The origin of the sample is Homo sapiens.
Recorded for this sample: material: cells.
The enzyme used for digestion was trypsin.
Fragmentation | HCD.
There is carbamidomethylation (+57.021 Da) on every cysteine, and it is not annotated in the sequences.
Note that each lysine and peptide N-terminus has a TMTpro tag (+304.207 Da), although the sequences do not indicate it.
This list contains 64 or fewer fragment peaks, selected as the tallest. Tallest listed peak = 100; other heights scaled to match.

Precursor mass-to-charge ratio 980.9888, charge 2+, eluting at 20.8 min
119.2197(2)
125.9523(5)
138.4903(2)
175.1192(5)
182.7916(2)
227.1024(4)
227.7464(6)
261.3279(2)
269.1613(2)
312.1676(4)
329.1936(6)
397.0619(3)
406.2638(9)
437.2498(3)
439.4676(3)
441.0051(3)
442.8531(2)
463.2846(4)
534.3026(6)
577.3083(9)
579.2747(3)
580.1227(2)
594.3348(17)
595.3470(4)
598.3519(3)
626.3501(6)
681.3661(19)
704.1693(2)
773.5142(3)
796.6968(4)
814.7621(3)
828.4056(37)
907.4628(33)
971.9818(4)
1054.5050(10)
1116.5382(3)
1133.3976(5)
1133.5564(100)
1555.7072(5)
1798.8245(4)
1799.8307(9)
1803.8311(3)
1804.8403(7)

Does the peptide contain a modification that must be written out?
Nope.

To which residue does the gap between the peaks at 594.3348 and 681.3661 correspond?
Peak-to-peak difference 87.0313; matches serine (S), residue mass 87.0320.

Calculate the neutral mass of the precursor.
1959.963 Da, i.e. (m/z − 1.00728) × 2.

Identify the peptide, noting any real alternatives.
#1 TGYSDPEPESPPAPGR (99%)

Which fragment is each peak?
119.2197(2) unknown
125.9523(5) unknown
138.4903(2) unknown
175.1192(5) y(1)
182.7916(2) unknown
227.1024(4) int. PE
227.7464(6) unknown
261.3279(2) unknown
269.1613(2) unknown
312.1676(4) y(3)-NH3
329.1936(6) y(3)
397.0619(3) unknown
406.2638(9) b(1)
437.2498(3) unknown
439.4676(3) unknown
441.0051(3) unknown
442.8531(2) unknown
463.2846(4) b(2)
534.3026(6) unknown
577.3083(9) y(6)-NH3
579.2747(3) int. PESPPA
580.1227(2) unknown
594.3348(17) y(6)
595.3470(4) unknown
598.3519(3) a(3)
626.3501(6) b(3)
681.3661(19) y(7)
704.1693(2) unknown
773.5142(3) unknown
796.6968(4) unknown
814.7621(3) unknown
828.4056(37) b(5)
907.4628(33) y(9)
971.9818(4) precursor-H2O++
1054.5050(10) b(7)
1116.5382(3) y(11)-NH3
1133.3976(5) unknown
1133.5564(100) y(11)
1555.7072(5) y(15)
1798.8245(4) unknown
1799.8307(9) unknown
1803.8311(3) unknown
1804.8403(7) unknown

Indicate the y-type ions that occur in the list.
y1, y3, y6, y7, y9, y11 and y15.